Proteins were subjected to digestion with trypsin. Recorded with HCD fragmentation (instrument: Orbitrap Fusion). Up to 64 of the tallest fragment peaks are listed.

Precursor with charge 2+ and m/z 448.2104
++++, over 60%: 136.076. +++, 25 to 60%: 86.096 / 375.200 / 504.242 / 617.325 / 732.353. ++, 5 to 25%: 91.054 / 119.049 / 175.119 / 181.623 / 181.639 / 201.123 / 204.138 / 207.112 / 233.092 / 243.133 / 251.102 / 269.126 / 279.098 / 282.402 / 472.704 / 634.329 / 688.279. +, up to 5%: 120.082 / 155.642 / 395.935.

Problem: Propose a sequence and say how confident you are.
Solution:
  YDIEAER (prob. 0.99)

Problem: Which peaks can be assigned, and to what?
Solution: 86.10 = imm(L/I), 136.08 = imm(Y), 175.12 = y1, 243.13 = int. IE, 251.10 = a2, 279.10 = b2, 375.20 = y3, 504.24 = y4, 617.33 = y5, 732.35 = y6

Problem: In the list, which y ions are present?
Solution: y1, y3, y4, y5 and y6.

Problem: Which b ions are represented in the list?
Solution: b2.